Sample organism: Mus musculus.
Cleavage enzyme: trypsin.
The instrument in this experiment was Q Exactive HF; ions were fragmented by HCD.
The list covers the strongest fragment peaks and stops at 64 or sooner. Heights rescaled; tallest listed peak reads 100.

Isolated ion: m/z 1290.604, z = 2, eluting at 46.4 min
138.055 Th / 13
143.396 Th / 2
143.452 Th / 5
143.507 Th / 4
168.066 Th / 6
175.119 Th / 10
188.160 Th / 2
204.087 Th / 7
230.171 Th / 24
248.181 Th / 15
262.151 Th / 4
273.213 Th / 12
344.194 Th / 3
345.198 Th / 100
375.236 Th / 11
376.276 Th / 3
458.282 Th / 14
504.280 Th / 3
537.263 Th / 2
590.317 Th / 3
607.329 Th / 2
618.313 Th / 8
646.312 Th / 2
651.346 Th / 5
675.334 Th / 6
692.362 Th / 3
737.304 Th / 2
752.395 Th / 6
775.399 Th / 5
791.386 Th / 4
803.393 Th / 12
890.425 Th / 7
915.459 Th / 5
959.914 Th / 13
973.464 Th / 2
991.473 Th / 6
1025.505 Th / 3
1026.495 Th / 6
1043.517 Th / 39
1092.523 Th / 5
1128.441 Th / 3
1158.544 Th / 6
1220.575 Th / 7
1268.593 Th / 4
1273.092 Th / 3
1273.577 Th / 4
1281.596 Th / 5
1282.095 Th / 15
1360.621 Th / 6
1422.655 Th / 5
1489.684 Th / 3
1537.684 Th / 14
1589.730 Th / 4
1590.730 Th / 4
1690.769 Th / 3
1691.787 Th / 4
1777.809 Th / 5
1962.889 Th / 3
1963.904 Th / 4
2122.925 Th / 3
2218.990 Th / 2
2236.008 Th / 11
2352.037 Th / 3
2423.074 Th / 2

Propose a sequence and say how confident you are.
(+229.16)-DLC(+57.02)GQSTTQAMDQYTFELSR
Estimated confidence: 99%

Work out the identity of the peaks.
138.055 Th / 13 ?
143.396 Th / 2 ?
143.452 Th / 5 ?
143.507 Th / 4 ?
168.066 Th / 6 ?
175.119 Th / 10 y1
188.160 Th / 2 ?
204.087 Th / 7 ?
230.171 Th / 24 tag ion
248.181 Th / 15 ?
262.151 Th / 4 y2
273.213 Th / 12 ?
344.194 Th / 3 ?
345.198 Th / 100 b1
375.236 Th / 11 y3
376.276 Th / 3 ?
458.282 Th / 14 b2
504.280 Th / 3 y4
537.263 Th / 2 ?
590.317 Th / 3 a3
607.329 Th / 2 ?
618.313 Th / 8 b3
646.312 Th / 2 ?
651.346 Th / 5 y5
675.334 Th / 6 b4
692.362 Th / 3 ?
737.304 Th / 2 ?
752.395 Th / 6 y6
775.399 Th / 5 a5
791.386 Th / 4 ?
803.393 Th / 12 b5
890.425 Th / 7 b6
915.459 Th / 5 y7
959.914 Th / 13 ?
973.464 Th / 2 b7-H2O
991.473 Th / 6 b7
1025.505 Th / 3 y8-H2O
1026.495 Th / 6 y8-NH3
1043.517 Th / 39 y8
1092.523 Th / 5 b8
1128.441 Th / 3 ?
1158.544 Th / 6 y9
1220.575 Th / 7 b9
1268.593 Th / 4 ?
1273.092 Th / 3 ?
1273.577 Th / 4 ?
1281.596 Th / 5 prec-H2O²⁺
1282.095 Th / 15 prec-NH3²⁺
1360.621 Th / 6 y11
1422.655 Th / 5 b11
1489.684 Th / 3 ?
1537.684 Th / 14 b12
1589.730 Th / 4 y13
1590.730 Th / 4 y13 M+1
1690.769 Th / 3 y14
1691.787 Th / 4 y14 M+1
1777.809 Th / 5 y15
1962.889 Th / 3 y17
1963.904 Th / 4 y17 M+1
2122.925 Th / 3 y18
2218.990 Th / 2 y19-NH3
2236.008 Th / 11 y19
2352.037 Th / 3 ?
2423.074 Th / 2 ?

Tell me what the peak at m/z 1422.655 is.
Peak at m/z 1422.655, assigned b11: the first 11 residues (DLCGQSTTQAM), charge 1+.